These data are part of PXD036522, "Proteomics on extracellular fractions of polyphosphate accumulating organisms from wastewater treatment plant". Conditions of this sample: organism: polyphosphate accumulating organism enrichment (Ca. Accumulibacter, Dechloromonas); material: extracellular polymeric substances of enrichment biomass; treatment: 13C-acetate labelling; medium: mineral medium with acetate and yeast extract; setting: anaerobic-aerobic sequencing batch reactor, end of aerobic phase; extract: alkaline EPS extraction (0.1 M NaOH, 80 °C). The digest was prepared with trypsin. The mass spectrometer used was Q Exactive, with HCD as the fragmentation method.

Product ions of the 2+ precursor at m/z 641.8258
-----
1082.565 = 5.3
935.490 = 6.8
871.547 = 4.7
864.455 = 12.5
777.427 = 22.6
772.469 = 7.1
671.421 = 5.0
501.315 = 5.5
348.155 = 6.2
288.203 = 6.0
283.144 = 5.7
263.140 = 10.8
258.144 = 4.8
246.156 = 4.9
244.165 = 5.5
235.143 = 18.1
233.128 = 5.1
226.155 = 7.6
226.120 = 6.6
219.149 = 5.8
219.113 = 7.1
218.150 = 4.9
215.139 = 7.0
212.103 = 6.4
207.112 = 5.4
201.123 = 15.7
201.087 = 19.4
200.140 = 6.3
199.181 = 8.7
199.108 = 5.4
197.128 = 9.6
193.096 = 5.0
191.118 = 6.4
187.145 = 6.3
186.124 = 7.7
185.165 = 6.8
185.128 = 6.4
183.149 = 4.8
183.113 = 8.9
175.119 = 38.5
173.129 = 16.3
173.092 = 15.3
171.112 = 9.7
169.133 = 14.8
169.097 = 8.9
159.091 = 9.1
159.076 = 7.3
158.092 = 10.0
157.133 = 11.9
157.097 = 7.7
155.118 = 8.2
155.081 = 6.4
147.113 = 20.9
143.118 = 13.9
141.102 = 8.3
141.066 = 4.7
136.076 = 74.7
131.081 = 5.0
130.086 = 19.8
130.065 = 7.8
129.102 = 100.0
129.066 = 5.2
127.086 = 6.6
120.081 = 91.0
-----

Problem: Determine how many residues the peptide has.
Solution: Peptide length = 12 residues.

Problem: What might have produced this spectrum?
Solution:
- AEFASPYLSAAR, probability 99%

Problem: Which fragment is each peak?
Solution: 175.119 is y1 | 246.156 is y2 | 777.427 is y7 | 864.455 is y8 | 935.490 is y9 | 1082.565 is y10 | 201.087 is b2 | 348.155 is b3 | 158.092 is y1-NH3 | 173.092 is a2 | 120.081 is immonium F | 136.076 is immonium Y

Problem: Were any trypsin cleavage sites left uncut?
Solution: Missed sites: 0.